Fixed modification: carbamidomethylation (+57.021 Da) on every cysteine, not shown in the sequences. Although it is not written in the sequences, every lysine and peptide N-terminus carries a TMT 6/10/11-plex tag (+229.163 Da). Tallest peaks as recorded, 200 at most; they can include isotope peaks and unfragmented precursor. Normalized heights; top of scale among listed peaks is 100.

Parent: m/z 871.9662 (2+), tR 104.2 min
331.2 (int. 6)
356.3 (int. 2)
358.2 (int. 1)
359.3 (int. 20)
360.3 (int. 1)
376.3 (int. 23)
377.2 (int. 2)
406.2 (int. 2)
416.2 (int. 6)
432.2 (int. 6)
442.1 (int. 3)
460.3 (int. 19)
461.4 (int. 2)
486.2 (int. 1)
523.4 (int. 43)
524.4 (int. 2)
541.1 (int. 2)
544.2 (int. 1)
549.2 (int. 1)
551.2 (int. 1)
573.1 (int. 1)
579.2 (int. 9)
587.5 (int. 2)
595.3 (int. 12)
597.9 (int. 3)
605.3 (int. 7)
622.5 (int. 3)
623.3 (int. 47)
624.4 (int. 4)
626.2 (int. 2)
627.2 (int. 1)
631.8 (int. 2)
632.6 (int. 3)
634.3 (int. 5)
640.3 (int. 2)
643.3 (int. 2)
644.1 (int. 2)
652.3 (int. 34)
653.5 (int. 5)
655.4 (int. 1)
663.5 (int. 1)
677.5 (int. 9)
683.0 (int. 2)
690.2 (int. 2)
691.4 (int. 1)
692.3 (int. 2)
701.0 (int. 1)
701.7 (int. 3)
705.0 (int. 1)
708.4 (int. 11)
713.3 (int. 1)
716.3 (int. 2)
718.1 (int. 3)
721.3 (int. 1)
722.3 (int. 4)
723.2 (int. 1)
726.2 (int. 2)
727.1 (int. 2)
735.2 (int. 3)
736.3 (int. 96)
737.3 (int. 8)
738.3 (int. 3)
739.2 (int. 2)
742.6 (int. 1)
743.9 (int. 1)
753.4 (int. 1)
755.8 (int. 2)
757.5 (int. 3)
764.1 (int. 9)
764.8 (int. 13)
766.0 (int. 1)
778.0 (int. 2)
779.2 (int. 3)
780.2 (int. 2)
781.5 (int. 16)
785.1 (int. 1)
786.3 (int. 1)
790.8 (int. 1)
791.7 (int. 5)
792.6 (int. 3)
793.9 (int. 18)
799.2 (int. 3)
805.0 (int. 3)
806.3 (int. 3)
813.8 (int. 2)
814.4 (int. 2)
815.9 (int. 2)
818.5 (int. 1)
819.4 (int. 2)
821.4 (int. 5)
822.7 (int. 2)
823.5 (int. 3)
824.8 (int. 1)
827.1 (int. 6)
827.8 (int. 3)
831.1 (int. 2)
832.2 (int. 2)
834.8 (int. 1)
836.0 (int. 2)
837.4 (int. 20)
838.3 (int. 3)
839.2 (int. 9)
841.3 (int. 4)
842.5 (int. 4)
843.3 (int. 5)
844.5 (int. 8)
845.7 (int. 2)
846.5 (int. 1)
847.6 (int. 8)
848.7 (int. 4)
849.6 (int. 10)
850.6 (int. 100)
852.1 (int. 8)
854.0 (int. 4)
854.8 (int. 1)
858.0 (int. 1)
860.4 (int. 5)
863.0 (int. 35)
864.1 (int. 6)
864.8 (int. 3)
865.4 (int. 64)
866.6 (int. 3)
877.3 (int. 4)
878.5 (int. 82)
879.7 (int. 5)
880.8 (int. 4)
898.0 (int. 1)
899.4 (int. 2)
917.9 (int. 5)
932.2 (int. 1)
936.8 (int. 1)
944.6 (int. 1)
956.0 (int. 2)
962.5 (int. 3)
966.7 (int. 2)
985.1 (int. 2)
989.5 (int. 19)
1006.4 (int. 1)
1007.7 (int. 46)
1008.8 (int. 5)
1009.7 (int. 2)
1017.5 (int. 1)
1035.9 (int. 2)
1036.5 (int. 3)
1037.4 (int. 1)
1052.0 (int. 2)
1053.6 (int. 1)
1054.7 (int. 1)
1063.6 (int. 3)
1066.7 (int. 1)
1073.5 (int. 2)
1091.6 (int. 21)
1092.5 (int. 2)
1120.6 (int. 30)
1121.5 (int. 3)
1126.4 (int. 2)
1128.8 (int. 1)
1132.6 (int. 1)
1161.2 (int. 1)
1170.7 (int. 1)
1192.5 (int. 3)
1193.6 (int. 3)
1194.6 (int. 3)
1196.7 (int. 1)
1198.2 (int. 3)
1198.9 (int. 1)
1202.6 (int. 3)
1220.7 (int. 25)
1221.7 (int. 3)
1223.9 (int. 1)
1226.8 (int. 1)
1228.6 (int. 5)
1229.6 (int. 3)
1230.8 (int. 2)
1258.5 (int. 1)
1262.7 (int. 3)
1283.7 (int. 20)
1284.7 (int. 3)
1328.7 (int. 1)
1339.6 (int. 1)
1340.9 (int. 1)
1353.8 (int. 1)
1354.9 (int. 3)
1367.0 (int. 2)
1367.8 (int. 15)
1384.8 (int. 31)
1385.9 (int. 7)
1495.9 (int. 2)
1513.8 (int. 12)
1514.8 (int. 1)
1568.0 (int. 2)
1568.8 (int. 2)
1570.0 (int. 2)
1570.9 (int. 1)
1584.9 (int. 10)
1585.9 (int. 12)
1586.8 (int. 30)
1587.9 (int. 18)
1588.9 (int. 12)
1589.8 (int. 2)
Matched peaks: y(1) (376.3); y(2) (523.4); y(3) (652.3); y(4) (781.5); y(5) (878.5); y(6) (1007.7); y(7) (1120.6); y(8) (1283.7); y(9) (1384.8); b(1) (359.3); b(2) (460.3); b(3) (623.3); b(4) (736.3); b(5) (865.4); b(6) (962.5); b(7) (1091.6); b(8) (1220.7); y(6)-H2O (989.5); b(3)-H2O (605.3); b(8)-H2O (1202.6); a(1) (331.2); a(2) (432.2); a(3) (595.3); a(4) (708.4); a(7) (1063.6); b(9) or y(9)-NH3 (1367.8); parent-H2O²⁺ (863.0); b(1)+i (360.3); y(1)+i (377.2); b(2)+i (461.4); y(2)+i (524.4); b(3)+i (624.4); b(4)+i (737.3); b(5)+i (866.6); y(6)+i (1008.8); b(7)+i (1092.5); y(7)+i (1121.5); b(8)+i (1221.7); y(8)+i (1284.7); y(9)+i (1385.9)
Proposed peptide: ETYLEPEEFK [near certain, 99%]
Modifications: only the fixed ones | Monoisotopic mass: 1741.9180 Da | Matched intensity: 55% | Cleavages seen: 9 of 9 | Taxon: Paratrimastix pyriformis | Precursor neutral mass: 1741.918 Da

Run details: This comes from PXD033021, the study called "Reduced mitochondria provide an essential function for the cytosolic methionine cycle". The sample was obtained from Paratrimastix pyriformis. Recorded for this sample: material: cells; tmt channels: differential centrifugation subcellular fractions (LOPIT). Digestion: trypsin. The fragmentation method was CID, and the measurements were made on Orbitrap Fusion. Low-resolution MS/MS; allow 0.5 m/z on fragment masses.